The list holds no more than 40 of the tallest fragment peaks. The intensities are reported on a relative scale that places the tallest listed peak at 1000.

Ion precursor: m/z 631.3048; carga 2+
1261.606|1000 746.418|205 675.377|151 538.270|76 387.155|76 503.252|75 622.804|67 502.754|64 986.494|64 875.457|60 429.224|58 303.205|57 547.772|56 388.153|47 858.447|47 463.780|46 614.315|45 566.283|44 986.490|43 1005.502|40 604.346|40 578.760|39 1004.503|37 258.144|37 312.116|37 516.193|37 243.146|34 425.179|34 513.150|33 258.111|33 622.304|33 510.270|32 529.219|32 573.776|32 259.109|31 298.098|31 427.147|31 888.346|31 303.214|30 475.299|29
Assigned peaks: y2+ +RK at 303.214, y4+ +TA at 475.299, y5+ +E at 604.346, y6+ +A at 675.377, y7+ +A at 746.418, y8+ +E at 875.457, y9+ +E at 1004.503, y9++ at 502.754, y10++ +A at 538.270, b3+ +DAA at 258.111, b4+ +E at 387.155, b5+ +E at 516.193, y8-H2O++ at 429.224, y9-H2O+ at 986.490, parent-H2O++ at 622.304, parent+ at 1261.606, y9++ M+1 at 503.252, y9+ M+1 at 1005.502
Putative peptide: DAAEEAAETARK - 99%
Chemical formula: C50H84N16O22
Calculated mass: 1260.5946 Da
From protein: Tyrosine--tRNA ligase (tyrS, Q57DI5)
Residues: 314-325
Organism: Brucella abortus
Neutral mass: 1260.595 Da

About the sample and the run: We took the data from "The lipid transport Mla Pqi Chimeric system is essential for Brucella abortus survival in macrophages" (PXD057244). The sample under study is from Brucella abortus. Enzymatic digestion was performed using trypsin. What were the spectra measured on? timsTOF Pro.